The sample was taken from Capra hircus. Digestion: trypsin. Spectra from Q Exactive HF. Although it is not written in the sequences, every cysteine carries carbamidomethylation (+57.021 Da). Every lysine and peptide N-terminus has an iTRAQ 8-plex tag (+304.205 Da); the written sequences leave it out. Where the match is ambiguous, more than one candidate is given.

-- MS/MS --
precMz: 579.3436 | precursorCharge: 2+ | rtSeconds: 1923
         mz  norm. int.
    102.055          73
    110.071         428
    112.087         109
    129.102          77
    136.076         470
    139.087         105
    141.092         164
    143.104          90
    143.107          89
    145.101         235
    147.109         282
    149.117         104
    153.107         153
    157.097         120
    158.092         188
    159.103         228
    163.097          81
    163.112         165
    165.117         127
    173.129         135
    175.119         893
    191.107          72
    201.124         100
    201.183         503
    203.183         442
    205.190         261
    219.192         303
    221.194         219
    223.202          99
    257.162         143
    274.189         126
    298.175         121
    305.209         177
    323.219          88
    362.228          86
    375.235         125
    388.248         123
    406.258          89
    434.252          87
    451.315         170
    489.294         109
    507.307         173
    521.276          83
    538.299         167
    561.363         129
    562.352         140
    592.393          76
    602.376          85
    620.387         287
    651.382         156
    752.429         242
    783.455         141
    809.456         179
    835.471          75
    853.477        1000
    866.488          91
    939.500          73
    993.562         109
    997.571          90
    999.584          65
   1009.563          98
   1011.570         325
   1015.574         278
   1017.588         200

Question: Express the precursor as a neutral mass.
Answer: First m/z − 1.00728, then × 2: 1156.673 Da.

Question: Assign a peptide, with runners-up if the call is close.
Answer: TTLYTVR
Confidence: 99%

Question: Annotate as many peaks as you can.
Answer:
175.12 → y1
274.19 → y2
375.24 → y3
538.30 → y4
651.38 → y5
752.43 → y6
406.26 → b1
507.31 → b2
620.39 → b3
783.46 → b4
158.09 → y1-17
257.16 → y2-17
521.28 → y4-17
489.29 → b2-18
602.38 → b3-18
866.49 → b5-18
592.39 → a3
112.09 → immonium R-17
136.08 → immonium Y

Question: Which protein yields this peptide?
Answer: Roundabout guidance receptor 2 (ROBO2, A0A452EBC6), residues 461 to 467; the same sequence is also encoded elsewhere (other genes: 3).

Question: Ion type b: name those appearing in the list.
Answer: b1, b2, b3 and b4.

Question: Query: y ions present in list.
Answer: y1, y2, y3, y4, y5 and y6.